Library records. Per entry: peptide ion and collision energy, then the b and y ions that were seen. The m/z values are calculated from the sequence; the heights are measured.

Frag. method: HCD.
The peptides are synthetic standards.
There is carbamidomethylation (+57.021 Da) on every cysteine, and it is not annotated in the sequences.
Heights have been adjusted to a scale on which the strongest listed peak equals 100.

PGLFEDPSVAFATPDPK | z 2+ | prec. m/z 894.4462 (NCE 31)
244.166 -> 100.0 y2
659.304 -> 63.2 b6
1129.589 -> 56.1 y11
268.166 -> 51.8 b3
155.081 -> 33.2 b2
456.245 -> 31.1 y4
544.277 -> 20.4 b5
1244.616 -> 17.2 y12
557.293 -> 15.4 y5
415.234 -> 15.2 b4
846.436 -> 12.8 y8
1373.658 -> 12.3 y13
775.398 -> 9.7 y7
628.330 -> 9.4 y6
1544.727 -> 8.3 b15
1520.727 -> 8.0 y14
1013.494 -> 6.7 b10
147.113 -> 6.6 y1
942.457 -> 5.7 b9
1032.536 -> 3.7 y10
1160.562 -> 3.4 b11
1332.647 -> 3.1 b13
1231.599 -> 3.0 b12
945.504 -> 2.6 y9
843.388 -> 2.2 b8
359.193 -> 1.5 y3
565.298 -> 1.3 y11 2+

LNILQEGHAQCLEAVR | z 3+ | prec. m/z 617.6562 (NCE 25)
755.875 -> 100.0 y13 2+
812.417 -> 70.7 y14 2+
228.134 -> 57.6 b2
699.333 -> 47.5 y12 2+
869.439 -> 23.4 y15 2+
341.218 -> 21.9 b3
635.304 -> 18.2 y11 2+
570.783 -> 10.0 y10 2+
875.440 -> 7.9 y7
747.382 -> 5.0 y6
542.272 -> 4.8 y9 2+
946.477 -> 3.8 y8
454.302 -> 3.5 b4
474.267 -> 3.1 y4
175.119 -> 2.6 y1
345.224 -> 2.2 y3
587.351 -> 1.9 y5
1140.558 -> 1.1 y10
1269.600 -> 1.0 y11
632.809 -> 1.0 b11 2+
582.361 -> 0.8 b5
711.404 -> 0.8 b6
473.742 -> 0.7 y8 2+
552.793 -> 0.7 b10 2+
274.187 -> 0.7 y2
1083.536 -> 0.7 y9
374.195 -> 0.5 y6 2+
488.764 -> 0.4 b9 2+
753.872 -> 0.4 b13 2+
1264.610 -> 0.4 b11
689.351 -> 0.3 b12 2+
1104.580 -> 0.3 b10
453.246 -> 0.2 b8 2+

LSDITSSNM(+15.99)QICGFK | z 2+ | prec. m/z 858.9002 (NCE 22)
1288.566 -> 100.0 y11
1187.518 -> 89.1 y10
1100.486 -> 48.7 y9
316.150 -> 46.8 b3
511.233 -> 41.6 y4
1013.454 -> 26.8 y8
429.234 -> 24.0 b4
351.203 -> 22.3 y3
530.282 -> 21.6 b5
701.329 -> 18.0 y12 2+
147.113 -> 16.9 y1
758.842 -> 15.7 y13 2+
644.787 -> 14.7 y11 2+
1206.567 -> 14.5 b11
752.376 -> 14.2 y6
899.411 -> 12.5 y7
1570.688 -> 10.9 b14
624.317 -> 10.8 y5
1093.483 -> 9.9 b10
818.389 -> 9.8 b8
1366.598 -> 9.6 b12
294.181 -> 6.4 y2
201.123 -> 6.0 b2
802.358 -> 5.6 y14 2+
704.346 -> 5.5 b7
965.424 -> 5.0 b9
617.314 -> 5.0 b6

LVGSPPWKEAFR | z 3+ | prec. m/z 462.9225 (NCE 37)
515.777 -> 100.0 y8 2+
933.494 -> 89.3 y7
467.251 -> 59.9 y7 2+
650.362 -> 40.3 y5
836.441 -> 36.7 y6
522.267 -> 26.3 y4
393.224 -> 17.2 y3
175.119 -> 15.9 y1
213.160 -> 10.3 b2
1030.547 -> 10.1 y8
418.724 -> 8.5 y6 2+
587.804 -> 3.7 y10 2+
322.187 -> 3.3 y2
559.293 -> 2.3 y9 2+
1174.600 -> 2.1 y10
637.338 -> 2.1 y11 2+
325.685 -> 1.3 y5 2+
1117.579 -> 0.8 y9
270.181 -> 0.6 b3

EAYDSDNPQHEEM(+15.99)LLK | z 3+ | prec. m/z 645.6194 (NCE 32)
570.790 -> 100.0 y9 2+
786.354 -> 98.2 y13 2+
728.840 -> 89.1 y12 2+
147.113 -> 47.4 y1
201.087 -> 44.9 b2
627.811 -> 42.7 y10 2+
915.460 -> 33.1 y7
260.197 -> 32.9 y2
867.886 -> 30.5 y14 2+
1140.572 -> 23.9 y9
685.324 -> 21.8 y11 2+
649.359 -> 12.6 y5
458.234 -> 11.4 y7 2+
373.281 -> 11.3 y3
520.316 -> 9.4 y4
1043.519 -> 6.1 y8
903.404 -> 4.7 y15 2+
522.263 -> 4.0 y8 2+
479.177 -> 2.3 b4
1254.615 -> 1.6 y10
364.150 -> 1.2 b3

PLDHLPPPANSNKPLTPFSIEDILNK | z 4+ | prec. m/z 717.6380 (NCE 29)
576.314 -> 100.0 b5
731.393 -> 68.2 y6
588.319 -> 61.0 y10 2+
931.509 -> 51.0 y8
385.713 -> 45.4 b7 2+
846.957 -> 42.8 b16 2+
337.187 -> 36.5 b6 2+
261.156 -> 33.7 y2
732.395 -> 30.0 y20 3+
602.351 -> 29.4 y5
673.367 -> 27.0 b6
844.477 -> 25.4 y7
374.240 -> 22.8 y3
463.230 -> 21.8 b4
211.144 -> 18.0 b2
487.324 -> 17.3 y4
147.113 -> 15.2 y1
1175.631 -> 15.2 y10
469.758 -> 14.9 b9 2+
1078.578 -> 13.8 y9
1012.534 -> 10.3 b19 2+
675.358 -> 10.0 b19 3+
434.240 -> 8.8 b8 2+
526.780 -> 8.7 b10 2+
770.420 -> 8.5 b7
422.742 -> 8.5 y7 2+
938.509 -> 8.4 b9
597.325 -> 8.0 b17 3+
764.746 -> 7.9 y21 3+
1049.563 -> 7.4 y19 2+
796.433 -> 6.8 b15 2+
570.296 -> 6.2 b11 2+
564.974 -> 6.1 b16 3+
288.661 -> 6.1 b5 2+
326.171 -> 5.6 b3
895.483 -> 5.6 b17 2+
691.365 -> 5.4 b13 2+
627.317 -> 5.1 b12 2+
244.166 -> 4.8 y4 2+
886.469 -> 4.2 y24 3+
969.018 -> 4.1 b18 2+
638.843 -> 3.6 y11 2+
1486.815 -> 3.5 y13
531.291 -> 2.6 b15 3+
466.258 -> 2.4 y8 2+

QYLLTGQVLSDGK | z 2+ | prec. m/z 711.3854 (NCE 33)
904.473 -> 100.0 y9
803.426 -> 67.7 y8
405.213 -> 61.0 b3
406.193 -> 59.8 y4
1017.557 -> 56.6 y10
292.129 -> 56.5 b2
519.277 -> 50.5 y5
1130.642 -> 41.6 y11
204.134 -> 39.9 y2
618.346 -> 22.9 y6
804.425 -> 17.4 b7
319.161 -> 17.3 y3
147.113 -> 11.8 y1
746.404 -> 7.4 y7
619.345 -> 5.5 b5
518.297 -> 4.5 b4
1293.705 -> 3.6 y12
509.282 -> 2.2 y10 2+
647.356 -> 1.4 y12 2+
452.740 -> 1.4 y9 2+
676.366 -> 1.3 b6
1275.658 -> 1.0 b12

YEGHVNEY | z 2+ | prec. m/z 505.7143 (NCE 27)
182.081 -> 100.0 y1
293.113 -> 73.8 b2
829.348 -> 66.8 b7
700.305 -> 37.4 b6
718.315 -> 32.5 y6
415.177 -> 29.1 b7 2+
586.262 -> 22.7 b5
847.358 -> 20.2 y7
487.194 -> 19.2 b4
350.656 -> 14.7 b6 2+
311.124 -> 4.9 y2
425.167 -> 3.8 y3
524.235 -> 2.8 y4
661.294 -> 2.3 y5
350.135 -> 0.9 b3
293.635 -> 0.6 b5 2+

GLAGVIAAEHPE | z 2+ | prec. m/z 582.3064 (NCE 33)
171.113 -> 100.0 b2
766.373 -> 71.5 y7
299.171 -> 62.5 b4
653.289 -> 58.6 y6
245.113 -> 51.0 y2
382.172 -> 45.6 y3
398.240 -> 37.2 b5
242.150 -> 32.5 b3
582.252 -> 30.4 y5
922.463 -> 25.3 y9
993.500 -> 16.8 y10
511.215 -> 9.6 y4
865.441 -> 8.3 y8
383.690 -> 6.7 y7 2+
511.324 -> 3.2 b6
148.060 -> 1.1 y1
433.224 -> 0.7 y8 2+
919.500 -> 0.7 b10
782.441 -> 0.2 b9

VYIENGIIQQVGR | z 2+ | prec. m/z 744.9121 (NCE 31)
263.139 -> 100.0 b2
1113.601 -> 64.1 y10
700.410 -> 62.6 y6
984.559 -> 61.7 y9
870.516 -> 45.5 y8
587.326 -> 39.9 y5
1226.685 -> 35.4 y11
232.140 -> 31.4 y2
175.119 -> 25.3 y1
459.267 -> 19.6 y4
331.209 -> 18.5 y3
813.494 -> 16.2 y7
376.223 -> 12.0 b3
505.266 -> 8.5 b4
789.414 -> 6.1 b7
676.330 -> 5.1 b6

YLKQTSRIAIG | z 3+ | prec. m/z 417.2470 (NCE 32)
439.248 -> 100.0 b7 2+
531.309 -> 38.8 b9 2+
495.790 -> 35.1 b8 2+
277.155 -> 27.2 b2
189.123 -> 13.9 y2
845.484 -> 12.3 y8
487.293 -> 12.1 y9 2+
717.425 -> 11.1 y7
616.378 -> 8.8 y6
533.308 -> 8.8 b4
877.489 -> 7.8 b7
1061.610 -> 5.6 b9
405.250 -> 4.6 b3

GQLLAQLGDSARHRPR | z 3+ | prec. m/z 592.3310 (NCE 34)
682.369 -> 100.0 y12 2+
738.911 -> 97.5 y13 2+
186.087 -> 83.0 b2
795.453 -> 50.3 y14 2+
582.821 -> 41.7 y10 2+
299.171 -> 38.2 b3
440.255 -> 29.2 y7 2+
175.119 -> 23.4 y1
646.850 -> 21.7 y11 2+
526.279 -> 18.9 y9 2+
272.172 -> 12.2 y2
674.360 -> 11.1 b13 2+

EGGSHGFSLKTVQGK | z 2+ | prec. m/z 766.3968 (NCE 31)
204.134 -> 100.0 y2
332.193 -> 94.8 y3
1064.610 -> 93.2 y10
601.338 -> 85.6 y11 2+
532.309 -> 72.3 y5
468.184 -> 64.4 b5
431.261 -> 48.8 y4
860.520 -> 47.6 y8
872.390 -> 41.6 b9
660.404 -> 40.1 y6
701.875 -> 39.8 y14 2+
525.205 -> 39.0 b6
672.274 -> 37.8 b7
1200.601 -> 31.6 b12
1007.588 -> 31.1 y9
693.344 -> 27.6 b14 2+
1000.485 -> 25.0 b10
759.306 -> 24.7 b8
773.488 -> 21.9 y7
644.854 -> 20.5 y12 2+
664.833 -> 19.9 b13 2+
673.365 -> 18.7 y13 2+
1328.659 -> 18.5 b13
147.113 -> 15.9 y1
551.270 -> 12.0 b11 2+
600.804 -> 10.1 b12 2+
244.093 -> 5.9 b3
187.071 -> 5.5 b2
331.125 -> 5.5 b4
1101.532 -> 5.3 b11
532.809 -> 4.5 y10 2+

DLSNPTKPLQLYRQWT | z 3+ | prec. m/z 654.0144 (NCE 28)
765.925 -> 100.0 y12 2+
866.452 -> 67.2 y6
866.462 -> 67.2 y14 2+
229.118 -> 53.3 b2
822.946 -> 22.4 y13 2+
753.368 -> 19.7 y5
316.150 -> 16.4 b3
1204.647 -> 12.3 y9
120.066 -> 9.7 y1
666.875 -> 8.2 y10 2+
590.305 -> 7.7 y4
827.949 -> 6.7 b14 2+
430.193 -> 5.5 b4
602.827 -> 5.0 y9 2+
717.399 -> 4.6 y11 2+
994.510 -> 4.3 y7
306.145 -> 3.4 y2
920.989 -> 3.2 b15 2+
763.920 -> 3.0 b13 2+
433.730 -> 2.8 y6 2+
966.525 -> 1.8 b9
1094.584 -> 1.7 b10
756.389 -> 1.6 b7
547.796 -> 1.5 b10 2+
604.338 -> 1.1 b11 2+
434.203 -> 1.0 y3
427.224 -> 1.0 b8 2+
483.766 -> 0.8 b9 2+
377.188 -> 0.8 y5 2+
628.294 -> 0.8 b6
1107.595 -> 0.8 y8
497.759 -> 0.6 y7 2+
527.246 -> 0.5 b5
378.698 -> 0.4 b7 2+